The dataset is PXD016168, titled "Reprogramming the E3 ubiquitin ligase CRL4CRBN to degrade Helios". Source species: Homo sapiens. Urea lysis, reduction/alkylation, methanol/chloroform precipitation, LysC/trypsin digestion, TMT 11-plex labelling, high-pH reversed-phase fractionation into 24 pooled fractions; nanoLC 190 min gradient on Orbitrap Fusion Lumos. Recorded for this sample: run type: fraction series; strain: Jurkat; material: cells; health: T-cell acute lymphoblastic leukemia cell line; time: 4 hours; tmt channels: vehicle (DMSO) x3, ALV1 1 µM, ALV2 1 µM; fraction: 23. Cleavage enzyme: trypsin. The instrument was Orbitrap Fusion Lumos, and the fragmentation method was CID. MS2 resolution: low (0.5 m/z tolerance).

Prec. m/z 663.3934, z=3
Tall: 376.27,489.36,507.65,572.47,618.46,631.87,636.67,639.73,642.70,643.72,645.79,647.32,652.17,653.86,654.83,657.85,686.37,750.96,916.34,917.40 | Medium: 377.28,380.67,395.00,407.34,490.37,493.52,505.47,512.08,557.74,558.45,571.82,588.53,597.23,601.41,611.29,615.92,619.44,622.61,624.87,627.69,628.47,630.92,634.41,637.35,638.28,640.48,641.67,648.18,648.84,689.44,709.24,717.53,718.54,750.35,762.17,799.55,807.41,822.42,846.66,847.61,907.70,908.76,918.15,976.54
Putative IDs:
1. [TMT6plex]-K[TMT6plex]NSPQEEVELK[TMT6plex] | 0.99
PTMs: a TMT 6/10/11-plex tag on the N-terminus, a TMT 6/10/11-plex tag on K1 and a TMT 6/10/11-plex tag on K11
Formula: C79[13C]12H153N18[15N]3O27
Theoretical neutral mass: 1987.1558 Da
Mass error: +1.3 ppm
Intensity explained: 28%
Backbone bonds with an ion: 7 of 10
Organism: Homo sapiens
Observed mass: 1987.158 Da
Identified fragments:
b_7++: 636.67
y_3: 618.46
b_8++: 686.37
y_1: 376.27
y_2: 489.36
b_5++: 507.65
b_6++: 571.82
y_4: 717.53
y_3 13C: 619.44
y_5: 846.66
b_9++: 750.35
y_2 13C: 490.37
b_3++: 395.00
y_5 13C: 847.61
y_1 13C: 377.28